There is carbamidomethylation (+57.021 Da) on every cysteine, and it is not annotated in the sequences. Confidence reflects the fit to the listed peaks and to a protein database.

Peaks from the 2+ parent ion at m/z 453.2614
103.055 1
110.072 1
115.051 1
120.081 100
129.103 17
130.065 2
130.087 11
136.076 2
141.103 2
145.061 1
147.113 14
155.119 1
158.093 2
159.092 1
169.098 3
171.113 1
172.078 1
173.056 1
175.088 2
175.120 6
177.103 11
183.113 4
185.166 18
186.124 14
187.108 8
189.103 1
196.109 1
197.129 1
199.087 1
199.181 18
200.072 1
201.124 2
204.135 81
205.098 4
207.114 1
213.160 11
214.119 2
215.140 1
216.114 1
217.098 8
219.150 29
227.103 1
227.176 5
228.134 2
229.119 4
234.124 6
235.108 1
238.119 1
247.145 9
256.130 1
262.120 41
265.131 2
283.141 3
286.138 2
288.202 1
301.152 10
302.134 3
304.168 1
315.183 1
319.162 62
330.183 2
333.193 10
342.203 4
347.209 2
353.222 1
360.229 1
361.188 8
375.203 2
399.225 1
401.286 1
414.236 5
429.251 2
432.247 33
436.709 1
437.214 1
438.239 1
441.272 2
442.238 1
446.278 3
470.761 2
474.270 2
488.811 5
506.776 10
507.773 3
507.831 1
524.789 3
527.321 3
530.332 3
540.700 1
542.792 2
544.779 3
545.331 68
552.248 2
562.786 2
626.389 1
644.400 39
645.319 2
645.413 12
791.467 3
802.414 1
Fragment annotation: immonium F = 120.081; y2 = 204.135; y5 = 545.331; y3 = 319.162; b3 = 262.120; y6 = 644.400; y4 = 432.247; FV-CO internal = 219.150; LI-CO internal = 199.181; VL-CO internal = 185.166; y1-H2O = 129.103; y1 = 147.113; y2-H2O = 186.124; VL internal = 213.160; GF-CO internal = 177.103; y1-NH3 = 130.087; y3-H2O = 301.152; a4 = 333.193; FV internal = 247.145; y2-NH3 = 187.108; b4 = 361.188; a3 = 234.124; y4-H2O = 414.236; LI internal = 227.176; GF internal = 205.098; ID internal = 229.119; LID internal = 342.203; y5-H2O = 527.321; y7 = 791.467; y3-NH3 = 302.134; a5 = 446.278; ID-CO internal = 201.124; IDG internal = 286.138; VLID internal = 441.272; b5 = 474.270; FVL internal = 360.229; y6-H2O = 626.389; DG internal = 173.056; LIDG internal = 399.225; b2 = 115.051; DG-CO internal = 145.061; GFV internal = 304.168
Peptide candidates:
1) GGFVLIDGK: 99%
Calculated mass: 904.5018 Da | Intensity explained: 84% | Neutral mass: 904.508 Da

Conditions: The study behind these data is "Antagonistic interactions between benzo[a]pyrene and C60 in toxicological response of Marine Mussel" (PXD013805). Organism: Mytilus galloprovincialis. Recorded for this sample: material: digestive gland. Proteins were proteolysed with trypsin. Instrument of acquisition: LTQ Orbitrap Velos.